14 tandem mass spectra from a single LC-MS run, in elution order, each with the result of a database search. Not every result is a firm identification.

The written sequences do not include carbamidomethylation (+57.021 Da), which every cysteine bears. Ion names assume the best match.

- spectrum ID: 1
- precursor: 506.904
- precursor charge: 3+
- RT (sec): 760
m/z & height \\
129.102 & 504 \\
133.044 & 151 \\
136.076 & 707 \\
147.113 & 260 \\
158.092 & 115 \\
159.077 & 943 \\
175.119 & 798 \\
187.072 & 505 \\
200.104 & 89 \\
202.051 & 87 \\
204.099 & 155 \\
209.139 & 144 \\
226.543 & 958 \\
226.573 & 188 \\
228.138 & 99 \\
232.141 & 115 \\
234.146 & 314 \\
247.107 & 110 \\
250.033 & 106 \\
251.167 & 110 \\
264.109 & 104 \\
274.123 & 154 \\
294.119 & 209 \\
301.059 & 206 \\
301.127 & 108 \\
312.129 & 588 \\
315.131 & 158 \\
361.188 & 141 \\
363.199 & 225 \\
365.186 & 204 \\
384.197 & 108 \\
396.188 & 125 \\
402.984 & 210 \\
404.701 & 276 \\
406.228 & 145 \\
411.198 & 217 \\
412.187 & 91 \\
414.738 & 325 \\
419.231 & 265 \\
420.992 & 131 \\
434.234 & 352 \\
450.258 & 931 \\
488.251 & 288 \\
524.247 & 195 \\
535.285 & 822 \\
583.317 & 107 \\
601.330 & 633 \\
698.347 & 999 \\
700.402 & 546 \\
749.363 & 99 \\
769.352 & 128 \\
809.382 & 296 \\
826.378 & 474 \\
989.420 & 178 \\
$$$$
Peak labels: y1 (175.119), y2 (232.141), y3 (361.188), y4 (524.247), y7 (769.352), y8 (826.378), y9 (989.420), y1-NH3 (158.092), Y immonium (136.076)
What it could be:
1. KTYHYGGSTYEGR (99%)

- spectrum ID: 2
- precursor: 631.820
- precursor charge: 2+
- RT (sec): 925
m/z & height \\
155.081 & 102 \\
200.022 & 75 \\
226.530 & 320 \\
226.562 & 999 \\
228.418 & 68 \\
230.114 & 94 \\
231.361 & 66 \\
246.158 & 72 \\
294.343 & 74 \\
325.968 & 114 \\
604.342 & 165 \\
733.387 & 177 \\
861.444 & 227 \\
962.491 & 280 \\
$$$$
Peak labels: y2 (246.158), y6 (604.342), y7 (733.387), y8 (861.444), y9 (962.491), b2-H2O (155.081)
What it could be:
1. ATQTQESSALAR (90%)

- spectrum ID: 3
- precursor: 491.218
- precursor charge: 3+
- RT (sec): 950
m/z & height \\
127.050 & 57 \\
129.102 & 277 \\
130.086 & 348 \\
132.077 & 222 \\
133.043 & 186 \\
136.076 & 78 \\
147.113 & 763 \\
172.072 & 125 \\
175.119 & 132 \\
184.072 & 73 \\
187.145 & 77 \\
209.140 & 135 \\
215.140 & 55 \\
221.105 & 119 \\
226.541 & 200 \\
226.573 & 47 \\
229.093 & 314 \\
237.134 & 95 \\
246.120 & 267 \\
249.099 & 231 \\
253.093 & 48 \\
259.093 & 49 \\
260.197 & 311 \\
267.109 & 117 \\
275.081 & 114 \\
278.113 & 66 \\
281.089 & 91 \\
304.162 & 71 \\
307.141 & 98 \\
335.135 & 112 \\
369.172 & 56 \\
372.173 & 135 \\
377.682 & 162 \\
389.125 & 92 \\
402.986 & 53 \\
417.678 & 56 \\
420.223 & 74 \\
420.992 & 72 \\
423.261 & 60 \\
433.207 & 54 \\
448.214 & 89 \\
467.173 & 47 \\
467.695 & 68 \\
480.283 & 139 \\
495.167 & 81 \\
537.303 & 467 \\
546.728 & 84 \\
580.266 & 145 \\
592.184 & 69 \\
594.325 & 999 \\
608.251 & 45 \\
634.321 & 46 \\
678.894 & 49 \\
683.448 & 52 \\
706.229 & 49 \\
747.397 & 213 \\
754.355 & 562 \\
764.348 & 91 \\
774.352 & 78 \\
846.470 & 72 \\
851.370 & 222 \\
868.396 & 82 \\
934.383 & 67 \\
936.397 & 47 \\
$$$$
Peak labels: y1 (175.119), y2 (304.162), y3 (433.207), y4 (580.266), y6 (774.352), y7 (934.383), y7^2 (467.695), y9^2 (546.728), b2 (267.109), b2-H2O (249.099), C(cam) immonium (133.043)
What it could be:
1. EHLGTCGHFEER (90%)
Probable second peptide in the scan: GGNCGGGYIK, charge 2, m/z 491.72; its peaks: y1 (147.113), b3 (229.093), y2 (260.197), b4 (389.125), y3 (423.261), y4 (480.283), y5 (537.303), y6 (594.325), y7 (754.355), y8 (868.396)

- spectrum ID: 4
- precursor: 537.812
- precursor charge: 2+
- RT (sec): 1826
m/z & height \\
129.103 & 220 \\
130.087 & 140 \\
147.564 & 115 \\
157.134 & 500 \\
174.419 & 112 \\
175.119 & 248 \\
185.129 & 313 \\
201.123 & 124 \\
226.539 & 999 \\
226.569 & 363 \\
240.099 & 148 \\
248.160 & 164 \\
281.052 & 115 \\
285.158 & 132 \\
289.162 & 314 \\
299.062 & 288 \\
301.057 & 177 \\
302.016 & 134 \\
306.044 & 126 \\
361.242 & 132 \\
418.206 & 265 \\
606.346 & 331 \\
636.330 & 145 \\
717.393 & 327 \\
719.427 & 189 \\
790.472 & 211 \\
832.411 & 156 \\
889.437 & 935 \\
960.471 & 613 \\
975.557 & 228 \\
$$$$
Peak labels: y2 (248.160), y3 (361.242), y6 (606.346), y7 (719.427), y8 (790.472), y10 (975.557), b3 (285.158), y1-NH3 (130.087), a2 (129.103)
What it could be:
1. VGQALSASLTK (99%)
Probable second peptide in the scan: IAGDSLVEGGR, charge 2, m/z 537.28; its peaks: y1 (175.119), b2 (185.129), y3 (289.162), y4 (418.206), y7 (717.393), y8 (832.411), y9 (889.437), y10 (960.471)

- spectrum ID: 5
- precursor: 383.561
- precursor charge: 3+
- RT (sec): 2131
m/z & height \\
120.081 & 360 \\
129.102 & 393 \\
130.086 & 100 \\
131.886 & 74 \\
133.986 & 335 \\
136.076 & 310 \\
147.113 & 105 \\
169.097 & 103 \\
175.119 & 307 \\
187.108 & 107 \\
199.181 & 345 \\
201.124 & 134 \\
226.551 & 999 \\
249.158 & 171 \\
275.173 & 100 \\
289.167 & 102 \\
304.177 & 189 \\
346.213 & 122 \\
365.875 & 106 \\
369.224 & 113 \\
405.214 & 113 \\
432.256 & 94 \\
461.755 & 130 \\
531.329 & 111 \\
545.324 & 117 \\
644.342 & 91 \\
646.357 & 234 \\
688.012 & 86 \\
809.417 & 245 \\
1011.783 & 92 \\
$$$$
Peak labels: y1 (175.119), y3 (432.256), y4 (531.329), y5 (646.357), y6 (809.417), y6^2 (405.214), y7^2 (461.755), a2 (199.181), Y immonium (136.076)
What it could be:
1. IILYDVKER (99%)

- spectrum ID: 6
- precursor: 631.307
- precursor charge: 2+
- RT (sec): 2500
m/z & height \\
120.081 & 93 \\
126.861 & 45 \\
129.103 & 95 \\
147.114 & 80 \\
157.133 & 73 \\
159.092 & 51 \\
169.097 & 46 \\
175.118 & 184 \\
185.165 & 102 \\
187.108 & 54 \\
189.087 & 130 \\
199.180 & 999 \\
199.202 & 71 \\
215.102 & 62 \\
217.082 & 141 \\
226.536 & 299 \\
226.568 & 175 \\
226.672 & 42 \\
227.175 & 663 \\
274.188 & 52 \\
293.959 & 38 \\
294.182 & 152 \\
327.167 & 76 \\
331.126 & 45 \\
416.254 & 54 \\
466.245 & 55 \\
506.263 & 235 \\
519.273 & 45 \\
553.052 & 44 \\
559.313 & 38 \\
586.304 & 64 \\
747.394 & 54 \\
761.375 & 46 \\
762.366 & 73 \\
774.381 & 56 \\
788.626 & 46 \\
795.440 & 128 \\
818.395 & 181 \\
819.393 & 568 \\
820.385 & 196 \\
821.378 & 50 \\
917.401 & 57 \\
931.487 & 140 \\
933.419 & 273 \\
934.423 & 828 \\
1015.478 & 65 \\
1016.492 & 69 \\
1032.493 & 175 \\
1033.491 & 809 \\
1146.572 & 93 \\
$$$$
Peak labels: y1 (147.114), y2 (294.182), y4 (506.263), y7 (747.394), y9 (931.487), y9^2 (466.245), b2 (217.082), b3 (331.126), y1-H2O (129.103), a2 (189.087), F immonium (120.081)
What it could be:
1. SENPSAAVPDFK (90%)
Probable second peptide in the scan: LLVDGNQNMVR, charge 2, m/z 629.83; its peaks: y1 (175.118), b2 (227.175), y2 (274.188), y4 (519.273), y6 (761.375), y7 (818.395), y8 (933.419), y9 (1032.493)

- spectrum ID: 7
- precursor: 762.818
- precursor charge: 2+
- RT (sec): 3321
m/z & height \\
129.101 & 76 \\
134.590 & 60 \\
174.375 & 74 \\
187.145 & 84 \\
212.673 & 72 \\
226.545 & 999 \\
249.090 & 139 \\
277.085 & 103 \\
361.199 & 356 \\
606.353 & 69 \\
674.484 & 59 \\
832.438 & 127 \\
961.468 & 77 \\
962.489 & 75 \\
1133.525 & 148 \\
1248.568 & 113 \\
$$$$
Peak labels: y2 (361.199), y7 (832.438), y8 (961.468), y10 (1133.525), y11 (1248.568), b2 (277.085), a2 (249.090)
What it could be:
1. M[+15.9949]EDGDEAALTDWR (90%)

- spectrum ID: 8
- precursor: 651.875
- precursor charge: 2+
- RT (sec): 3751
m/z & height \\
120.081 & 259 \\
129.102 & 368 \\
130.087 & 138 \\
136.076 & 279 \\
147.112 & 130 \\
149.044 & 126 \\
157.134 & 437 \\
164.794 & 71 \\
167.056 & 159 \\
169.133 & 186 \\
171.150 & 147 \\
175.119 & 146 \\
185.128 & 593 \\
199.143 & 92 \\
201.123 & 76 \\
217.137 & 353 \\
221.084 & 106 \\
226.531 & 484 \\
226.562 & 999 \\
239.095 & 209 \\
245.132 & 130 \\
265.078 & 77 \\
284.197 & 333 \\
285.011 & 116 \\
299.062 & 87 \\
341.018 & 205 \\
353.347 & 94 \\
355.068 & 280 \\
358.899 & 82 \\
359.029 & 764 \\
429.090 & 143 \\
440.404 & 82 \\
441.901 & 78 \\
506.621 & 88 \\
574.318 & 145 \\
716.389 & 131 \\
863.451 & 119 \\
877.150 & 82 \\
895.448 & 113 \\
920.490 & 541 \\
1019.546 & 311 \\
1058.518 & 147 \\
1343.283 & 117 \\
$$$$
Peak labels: y1 (147.112), y5 (574.318), y7 (716.389), y8 (863.451), y9 (920.490), y10 (1019.546), b2 (185.128), b3 (284.197), y1-H2O (129.102), y1-NH3 (130.087), a2 (157.134), F immonium (120.081)
What it could be:
1. ALVVGFAAGQIEK (95%)
2. AIVVGFAAGQIEK (5%)

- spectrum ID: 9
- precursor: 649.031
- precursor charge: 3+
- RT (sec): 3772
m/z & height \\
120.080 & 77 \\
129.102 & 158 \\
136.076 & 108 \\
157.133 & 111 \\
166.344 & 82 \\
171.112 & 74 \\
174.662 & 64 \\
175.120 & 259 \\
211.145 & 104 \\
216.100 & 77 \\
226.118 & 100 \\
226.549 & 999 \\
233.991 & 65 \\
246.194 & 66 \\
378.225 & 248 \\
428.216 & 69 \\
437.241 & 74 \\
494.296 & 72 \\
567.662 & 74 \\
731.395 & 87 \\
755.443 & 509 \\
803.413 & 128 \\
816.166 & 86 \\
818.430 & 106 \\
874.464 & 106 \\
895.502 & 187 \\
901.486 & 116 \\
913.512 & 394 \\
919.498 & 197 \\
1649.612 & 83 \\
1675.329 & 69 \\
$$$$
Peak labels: y1 (175.120), y6 (755.443), y6^2 (378.225), y8 (913.512), b9 (919.498), y8-H2O (895.502), b9-H2O (901.486), internal LG (171.112), internal PQ (226.118)
What it could be:
1. KM[+15.9949]VVLSSGTLGTPQILER (45%)
2. KM[+15.9949]VVISSGTLGTPQILER (45%)

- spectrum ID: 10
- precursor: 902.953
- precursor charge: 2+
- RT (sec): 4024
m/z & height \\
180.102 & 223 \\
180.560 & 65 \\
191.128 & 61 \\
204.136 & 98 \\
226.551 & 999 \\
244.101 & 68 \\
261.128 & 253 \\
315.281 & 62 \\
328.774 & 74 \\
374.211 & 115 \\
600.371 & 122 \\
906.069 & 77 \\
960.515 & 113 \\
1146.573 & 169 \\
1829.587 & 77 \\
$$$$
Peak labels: y2 (204.136), y6 (600.371), y10 (960.515), y12 (1146.573), b2 (261.128), b3 (374.211)
What it could be:
1. LM[+15.9949]LADVDAGSDTPSLVGK (90%)

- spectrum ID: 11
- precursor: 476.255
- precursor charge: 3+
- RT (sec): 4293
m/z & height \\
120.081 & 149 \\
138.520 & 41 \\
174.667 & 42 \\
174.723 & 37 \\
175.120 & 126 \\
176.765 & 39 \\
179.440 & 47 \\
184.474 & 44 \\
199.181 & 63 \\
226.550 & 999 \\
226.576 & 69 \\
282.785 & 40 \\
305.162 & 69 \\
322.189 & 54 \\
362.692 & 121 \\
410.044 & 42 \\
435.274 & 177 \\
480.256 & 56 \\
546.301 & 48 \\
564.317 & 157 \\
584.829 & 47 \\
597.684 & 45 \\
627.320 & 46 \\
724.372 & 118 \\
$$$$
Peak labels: y1 (175.120), y2 (322.189), y3 (435.274), y4 (564.317), y2-NH3 (305.162), y4-H2O (546.301), F immonium (120.081)
What it could be:
1. KSIFCNLEIFR (90%)

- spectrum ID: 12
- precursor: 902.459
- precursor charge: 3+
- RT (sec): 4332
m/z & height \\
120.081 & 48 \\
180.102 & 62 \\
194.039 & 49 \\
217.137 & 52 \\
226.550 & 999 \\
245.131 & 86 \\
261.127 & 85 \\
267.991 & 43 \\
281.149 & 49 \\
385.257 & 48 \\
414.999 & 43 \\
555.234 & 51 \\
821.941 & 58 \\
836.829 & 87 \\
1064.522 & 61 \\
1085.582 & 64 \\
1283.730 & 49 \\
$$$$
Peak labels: y3 (385.257), y9 (1085.582), y11 (1283.730), y21^2 (1064.522), b2 (245.131), a2 (217.137), F immonium (120.081)
What it could be:
1. IMVFSGGSATEGPGMVVSNELKEPIR (60%)

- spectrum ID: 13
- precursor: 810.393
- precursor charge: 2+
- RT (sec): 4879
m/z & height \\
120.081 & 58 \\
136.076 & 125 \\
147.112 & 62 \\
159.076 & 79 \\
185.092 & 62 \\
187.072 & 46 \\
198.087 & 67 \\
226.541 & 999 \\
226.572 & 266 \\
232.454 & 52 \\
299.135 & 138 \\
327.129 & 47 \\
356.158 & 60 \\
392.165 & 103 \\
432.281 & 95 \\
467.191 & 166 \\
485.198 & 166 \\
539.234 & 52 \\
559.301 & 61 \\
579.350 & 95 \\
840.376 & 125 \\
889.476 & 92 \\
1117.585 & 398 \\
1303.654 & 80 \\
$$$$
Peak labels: y1 (147.112), y4 (432.281), y5 (579.350), y7 (889.476), y9 (1117.585), y9^2 (559.301), y11 (1303.654), b3-H2O (198.087), b4-H2O (299.135), b5-H2O (356.158), b6-H2O (485.198), internal GT (159.076), internal GE (187.072), internal PMY (392.165), internal PMYF (539.234), F immonium (120.081), Y immonium (136.076)
What it could be:
1. GGTTGEPMYFFATIK (90%)

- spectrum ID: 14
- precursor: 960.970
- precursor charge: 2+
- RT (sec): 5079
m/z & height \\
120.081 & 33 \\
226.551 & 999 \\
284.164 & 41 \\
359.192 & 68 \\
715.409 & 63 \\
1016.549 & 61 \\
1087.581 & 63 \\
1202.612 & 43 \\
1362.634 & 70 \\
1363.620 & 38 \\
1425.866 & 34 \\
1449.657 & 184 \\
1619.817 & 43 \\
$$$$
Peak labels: y6 (715.409), y9 (1016.549), y10 (1087.581), y11 (1202.612), y12 (1362.634), y13 (1449.657), b4 (359.192), b3-H2O (284.164)
What it could be:
1. STLGISCDASDVAQDLLR (90%)

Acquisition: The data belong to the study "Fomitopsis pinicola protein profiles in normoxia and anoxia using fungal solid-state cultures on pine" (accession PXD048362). The sample comes from Fomitopsis pinicola. Shotgun proteomics compared the brown-rot fungus Fomitopsis pinicola grown in solid-state culture on pine wood under normoxia (air) and anoxia (nitrogen). The aim was to characterise the molecular changes, including wood-degrading enzymes, induced by each atmosphere. Enzyme: trypsin. Instrument | Orbitrap Exploris 480.